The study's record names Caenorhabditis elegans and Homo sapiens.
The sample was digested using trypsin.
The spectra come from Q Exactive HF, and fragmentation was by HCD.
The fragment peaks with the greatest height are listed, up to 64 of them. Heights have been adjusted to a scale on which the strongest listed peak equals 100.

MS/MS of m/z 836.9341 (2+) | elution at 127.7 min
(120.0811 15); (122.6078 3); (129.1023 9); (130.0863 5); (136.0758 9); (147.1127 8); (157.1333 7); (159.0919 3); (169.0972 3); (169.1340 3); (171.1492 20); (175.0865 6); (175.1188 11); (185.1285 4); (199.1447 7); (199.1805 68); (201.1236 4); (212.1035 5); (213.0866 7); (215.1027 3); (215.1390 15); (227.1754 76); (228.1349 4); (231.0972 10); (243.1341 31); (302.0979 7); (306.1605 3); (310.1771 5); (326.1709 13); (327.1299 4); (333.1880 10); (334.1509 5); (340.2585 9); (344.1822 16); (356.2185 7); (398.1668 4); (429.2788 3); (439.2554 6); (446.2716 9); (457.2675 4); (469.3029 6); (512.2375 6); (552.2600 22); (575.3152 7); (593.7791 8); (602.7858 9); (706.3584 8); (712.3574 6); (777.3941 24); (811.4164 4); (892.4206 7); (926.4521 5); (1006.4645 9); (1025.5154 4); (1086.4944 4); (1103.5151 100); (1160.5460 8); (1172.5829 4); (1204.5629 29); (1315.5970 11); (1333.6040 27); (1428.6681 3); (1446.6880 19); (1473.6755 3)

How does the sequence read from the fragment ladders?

For the precursor at m/z 836.9341 in charge state 2+, the neutral mass is 1671.854 Da.

Stepping through the y ions from the C-terminus, beginning from water plus a proton (19.018):
y1 175.1188: +156.1010 = R
y3 333.1880: +158.0692 = perhaps A + S, or G + T (order unknown)
y4 446.2716: +113.0836 = L/I
y5 575.3152: +129.0436 = E
y6 706.3584: +131.0432 = M
y7 777.3941: +71.0357 = A
y8 892.4206: +115.0265 = D
y9 1006.4645: +114.0439 = N
y10 1103.5151: +97.0506 = P
y11 1204.5629: +101.0478 = T
y12 1333.6040: +129.0411 = E
y13 1446.6880: +113.0840 = L/I
The gap from the last y ion to the whole peptide (MH+) is 226.17, which corresponds to maybe L/I + L/I

With a proton (1.007) as the starting point, the b ladder from the N-terminus reads:
b2 227.1754: +226.1681 = maybe L/I + L/I
b3 340.2585: +113.0831 = L/I
b4 469.3029: +129.0444 = E

That gives [226.1681 Da]LETPNDAMEL[158.0692 Da]R; these steps do not settle the rest. Any L could be I.

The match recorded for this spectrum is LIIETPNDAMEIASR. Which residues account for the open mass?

LI weighs 226.168, for the gap of 226.1681.
AS weighs 158.069, for the gap of 158.0692.
Its calculated mass is 1671.850 Da, and the precursor gives 1671.854.

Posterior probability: 99%
Peak labels:
int. IA-CO 157.1333
y1 175.1188
int. IA 185.1285
a2 199.1805
int. PN 212.1035
int. ET-H2O 213.0866
int. IE-CO 215.1390
b2 227.1754
int. ET 231.0972
int. IE 243.1341
int. IET-H2O 326.1709
int. PND 327.1299
y3 333.1880
b3 340.2585
int. IET 344.1822
int. IIE 356.2185
int. PNDA 398.1668
y4 446.2716
int. IIET 457.2675
b4 469.3029
y10^2+ 552.2600
y5 575.3152
y11-H2O^2+ 593.7791
y11^2+ 602.7858
y6 706.3584
y7 777.3941
y8 892.4206
y9 1006.4645
y10-NH3 1086.4944
y10 1103.5151
y11 1204.5629
y12-H2O 1315.5970
y12 1333.6040
y13-H2O 1428.6681
y13 1446.6880